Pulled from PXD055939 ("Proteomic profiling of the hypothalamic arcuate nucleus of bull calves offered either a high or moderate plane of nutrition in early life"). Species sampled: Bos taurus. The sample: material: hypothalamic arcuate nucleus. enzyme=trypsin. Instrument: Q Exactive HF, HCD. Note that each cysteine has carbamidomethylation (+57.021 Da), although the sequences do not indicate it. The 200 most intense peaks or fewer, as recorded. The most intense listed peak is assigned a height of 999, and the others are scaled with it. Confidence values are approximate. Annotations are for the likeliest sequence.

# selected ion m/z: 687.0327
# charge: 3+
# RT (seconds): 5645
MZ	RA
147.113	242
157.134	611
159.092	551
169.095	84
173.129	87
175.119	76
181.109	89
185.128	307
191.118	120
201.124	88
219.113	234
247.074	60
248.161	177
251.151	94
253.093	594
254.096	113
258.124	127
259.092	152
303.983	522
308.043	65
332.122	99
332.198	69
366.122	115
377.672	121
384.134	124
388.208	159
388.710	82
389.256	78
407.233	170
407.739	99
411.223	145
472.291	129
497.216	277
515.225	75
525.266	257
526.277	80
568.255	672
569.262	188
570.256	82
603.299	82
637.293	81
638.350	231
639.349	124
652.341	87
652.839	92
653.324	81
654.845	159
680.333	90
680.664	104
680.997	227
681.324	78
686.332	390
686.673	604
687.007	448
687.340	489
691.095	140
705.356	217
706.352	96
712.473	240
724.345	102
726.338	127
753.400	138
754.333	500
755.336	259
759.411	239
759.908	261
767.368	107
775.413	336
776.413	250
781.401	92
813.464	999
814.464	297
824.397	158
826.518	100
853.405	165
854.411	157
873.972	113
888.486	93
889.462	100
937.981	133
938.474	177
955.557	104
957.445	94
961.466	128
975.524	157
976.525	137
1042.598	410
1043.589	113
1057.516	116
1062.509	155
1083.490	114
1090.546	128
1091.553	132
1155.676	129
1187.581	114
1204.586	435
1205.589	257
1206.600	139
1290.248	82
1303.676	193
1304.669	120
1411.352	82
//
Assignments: y1 +R 175.119 | y4 +PSI 472.291 | y7 +PPF 813.464 | y7++ 407.233 | y9 +ED 1057.516 | y13++ 759.411 | y16++ +EEV 937.981 | b2 +AL 185.128 | b8 889.462 | a2 157.134 | y7++ iso1 407.739 | y13++ iso1 759.908 | y7 iso1 814.464
Match: ALEEVPIHIEDPPFPSIR
How sure: high
Elemental formula: C95H147N23O28 | Theoretical neutral mass: 2058.0786 Da | Explained intensity: 18% | Cleavages seen: 7 of 17 | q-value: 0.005 | From protein: Capping protein regulator and myosin 1 linker 1 (CARMIL1, A0AAA9SUW9) | Position in protein: 945-962 | Protein's organism: Bos taurus | Precursor neutral mass: 2058.076 Da | Residues the ladder does not order: A1-L2, E3-V5, P6-H8, E10-D11, P12-F14, P15-I17
Likely interfering peptide: HDMLAWVNDSLHLNYTK, charge 3, m/z 686.34; its peaks: y1 147.113 | y2 248.161 | b2 253.093 | b3 384.134 | y3 411.223 | b4 497.216 | y4 525.266 | b5 568.255 | y5 638.350 | b6 754.333 | y6 775.413 | b7 853.405 | y8 975.524 | y9 1090.546 | y10 1204.586